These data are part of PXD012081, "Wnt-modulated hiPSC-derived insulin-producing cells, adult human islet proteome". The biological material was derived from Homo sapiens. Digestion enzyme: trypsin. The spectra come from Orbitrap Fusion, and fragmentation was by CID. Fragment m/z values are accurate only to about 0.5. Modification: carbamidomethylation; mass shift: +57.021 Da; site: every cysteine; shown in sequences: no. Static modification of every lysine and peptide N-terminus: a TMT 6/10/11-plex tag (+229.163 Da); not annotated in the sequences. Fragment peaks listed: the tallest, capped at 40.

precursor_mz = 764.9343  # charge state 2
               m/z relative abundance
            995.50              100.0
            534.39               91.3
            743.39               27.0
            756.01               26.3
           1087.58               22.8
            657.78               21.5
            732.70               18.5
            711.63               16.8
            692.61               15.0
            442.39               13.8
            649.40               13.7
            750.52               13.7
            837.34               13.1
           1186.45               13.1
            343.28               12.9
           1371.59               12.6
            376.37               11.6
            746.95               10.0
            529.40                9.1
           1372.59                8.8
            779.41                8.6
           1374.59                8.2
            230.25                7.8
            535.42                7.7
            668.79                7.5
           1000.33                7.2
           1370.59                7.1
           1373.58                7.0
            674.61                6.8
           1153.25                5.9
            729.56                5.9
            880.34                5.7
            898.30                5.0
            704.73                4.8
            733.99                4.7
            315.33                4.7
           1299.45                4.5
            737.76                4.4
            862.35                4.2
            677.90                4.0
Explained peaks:
376.37 y1
534.39 y3
649.40 y4
750.52 y5
837.34 y6
1087.58 y8
1186.45 y9
343.28 b1
442.39 b2
529.40 b3
692.61 b4
779.41 b5
880.34 b6
995.50 b7
674.61 b4-H2O
862.35 b6-H2O
315.33 a1
756.01 p-H2O²⁺
535.42 y3 iso1
Best match: LVSYSTN(deam)GTK - 0.99
Mods: deamidation on N7 | Intensity explained: 66% | Cleavages seen: 8 of 9 | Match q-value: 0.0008 | Protein: NAD(+) hydrolase SARM1 (SARM1, Q6SZW1) | Location: 377-386 | Observed mass: 1527.854 Da | Order not fixed by the main ion series: G8-T9